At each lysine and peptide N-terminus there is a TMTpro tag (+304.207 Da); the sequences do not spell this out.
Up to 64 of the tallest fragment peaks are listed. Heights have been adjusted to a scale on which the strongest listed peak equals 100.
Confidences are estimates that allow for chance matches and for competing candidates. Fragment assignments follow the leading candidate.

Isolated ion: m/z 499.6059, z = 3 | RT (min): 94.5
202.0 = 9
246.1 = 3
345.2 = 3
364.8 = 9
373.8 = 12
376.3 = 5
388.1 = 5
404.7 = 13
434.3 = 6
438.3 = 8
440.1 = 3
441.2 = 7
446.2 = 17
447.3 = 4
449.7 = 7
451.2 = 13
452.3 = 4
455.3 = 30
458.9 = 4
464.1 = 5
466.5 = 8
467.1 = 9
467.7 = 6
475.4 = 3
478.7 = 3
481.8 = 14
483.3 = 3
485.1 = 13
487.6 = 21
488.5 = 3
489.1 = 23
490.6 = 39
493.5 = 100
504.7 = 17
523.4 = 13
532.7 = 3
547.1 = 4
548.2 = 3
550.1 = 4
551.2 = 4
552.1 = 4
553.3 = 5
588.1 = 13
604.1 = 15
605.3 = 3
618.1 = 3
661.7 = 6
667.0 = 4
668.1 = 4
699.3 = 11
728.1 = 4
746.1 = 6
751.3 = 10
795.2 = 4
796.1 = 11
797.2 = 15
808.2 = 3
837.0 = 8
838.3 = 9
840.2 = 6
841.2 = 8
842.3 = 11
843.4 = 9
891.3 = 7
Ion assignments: 246.1 -> y2; 373.8 -> y7(2+); 404.7 -> b5(2+); 446.2 -> b6-H2O(2+); 455.3 -> b6(2+); 489.1 -> y4; 493.5 -> parent-H2O(3+); 504.7 -> b7(2+); 547.1 -> b2; 588.1 -> y5; 604.1 -> b3; 605.3 -> b3 13C; 661.7 -> b10(2+); 751.3 -> b4; 808.2 -> b5; 891.3 -> b6-H2O
ID: ELGFGTVDQAR [99%]
Modified residues: only the fixed ones | Molecular formula: C59[13C]7H106N16[15N]2O21 | Calculated mass: 1495.7955 Da | Bonds covered: 8 of 10 | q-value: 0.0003

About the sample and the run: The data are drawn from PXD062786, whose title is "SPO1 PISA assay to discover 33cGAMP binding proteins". The specimen is from Bacillus phage SPO1. Recorded for this sample: material: phage-infected cell lysate; extract: soluble protein after heat treatment (PISA); multiplexed conditions: buffer control, 3′3′-cGAMP 200 µM, 3′3′-cGG 200 µM; heat gradient 48–58 °C. Peptides were generated by digestion with trypsin. Fragmentation was carried out by CID, with Orbitrap Eclipse as the instrument. Expect fragment mass errors of up to 0.5 m/z.